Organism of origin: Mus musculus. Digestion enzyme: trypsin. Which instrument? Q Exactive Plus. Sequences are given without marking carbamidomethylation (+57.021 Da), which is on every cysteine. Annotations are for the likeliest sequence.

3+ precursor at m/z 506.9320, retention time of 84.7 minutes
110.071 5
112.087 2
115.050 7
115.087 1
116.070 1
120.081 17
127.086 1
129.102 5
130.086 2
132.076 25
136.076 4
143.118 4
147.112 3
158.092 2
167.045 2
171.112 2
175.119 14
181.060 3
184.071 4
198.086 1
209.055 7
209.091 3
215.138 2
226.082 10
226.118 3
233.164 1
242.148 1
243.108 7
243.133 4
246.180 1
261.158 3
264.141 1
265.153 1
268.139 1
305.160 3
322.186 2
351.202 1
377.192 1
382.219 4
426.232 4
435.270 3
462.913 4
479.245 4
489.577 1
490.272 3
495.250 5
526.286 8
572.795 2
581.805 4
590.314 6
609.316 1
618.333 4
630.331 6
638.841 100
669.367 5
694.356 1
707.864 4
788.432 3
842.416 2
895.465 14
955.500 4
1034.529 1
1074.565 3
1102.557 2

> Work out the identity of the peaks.
y1 175.119, y2 322.186, y3 435.270, y5 669.367, y7 895.465, y8^2 526.286, y9^2 590.314, y10^2 638.841, y10^3 426.232, b2 243.108, y1-17 158.092, y2-17 305.160, y8-17 1034.529, y9-17^2 581.805, y10-17^2 630.331, y11-17^2 694.356, b2-17 226.082, internal-QP 226.118, internal-FL-28 233.164, internal-FL 261.158, internal-PQR 382.219, imm(R-17) 112.087, imm(F) 120.081

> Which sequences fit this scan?
* NQPQRPESFLFR (99%)